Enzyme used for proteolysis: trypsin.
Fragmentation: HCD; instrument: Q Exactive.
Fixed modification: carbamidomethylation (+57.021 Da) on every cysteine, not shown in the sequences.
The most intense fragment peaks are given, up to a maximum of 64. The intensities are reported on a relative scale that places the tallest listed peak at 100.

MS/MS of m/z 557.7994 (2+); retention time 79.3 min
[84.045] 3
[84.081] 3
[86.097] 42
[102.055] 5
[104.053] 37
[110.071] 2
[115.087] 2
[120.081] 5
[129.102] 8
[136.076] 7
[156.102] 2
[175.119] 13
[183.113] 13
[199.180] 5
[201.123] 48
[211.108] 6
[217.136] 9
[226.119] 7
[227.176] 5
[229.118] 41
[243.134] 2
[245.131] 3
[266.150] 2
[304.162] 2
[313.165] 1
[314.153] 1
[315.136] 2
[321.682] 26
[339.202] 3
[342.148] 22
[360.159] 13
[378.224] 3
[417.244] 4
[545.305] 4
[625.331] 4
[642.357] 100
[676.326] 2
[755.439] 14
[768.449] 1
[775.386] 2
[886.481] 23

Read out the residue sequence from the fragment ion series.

A neutral mass of 1113.584 Da follows from the precursor at m/z 557.7994 with charge 2+.

Take water plus a proton (19.018) as the start and read the y series from the C-terminus:
y1 175.119: +156.101 = R
y2 304.162: +129.043 = E
y3 417.244: +113.082 = L/I
y4 545.305: +128.061 = Q
y5 642.357: +97.052 = P
y6 755.439: +113.082 = L/I
y7 886.481: +131.042 = M
What remains between the final y ion and the whole peptide (MH+)? 228.11 = a gap that could be D + L/I, or E + V, or M + P

Take a proton (1.007) as the start and read the b series from the N-terminus:
b2 229.118: +228.111 = a gap that could be D + L/I, or E + V, or M + P
b3 360.159: +131.041 = M

Partial sequence: [gap 228.111]MLPQLER. Leu and Ile weigh the same, so both are written L.

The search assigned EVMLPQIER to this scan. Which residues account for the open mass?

EV weighs 228.111, for the gap of 228.111.
The whole peptide comes to 1113.585 Da, against 1113.584 measured.

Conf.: confident, 99%
Fragment annotation: y1 at 175.119 | y2 at 304.162 | y3 at 417.244 | y4 at 545.305 | y5 at 642.357 | y5²⁺ at 321.682 | y6 at 755.439 | y6²⁺ at 378.224 | y7 at 886.481 | b2 at 229.118 | b3 at 360.159 | y5-NH3 at 625.331 | y5-NH3²⁺ at 313.165 | b2-H2O at 211.108 | b3-H2O at 342.148 | a1 at 102.055 | a2 at 201.123 | ML-CO internal at 217.136 | PQ internal at 226.119 | IE internal at 243.134 | ML internal at 245.131 | LPQ internal at 339.202 | immonium E-H2O at 84.045 | immonium L/I at 86.097 | immonium M at 104.053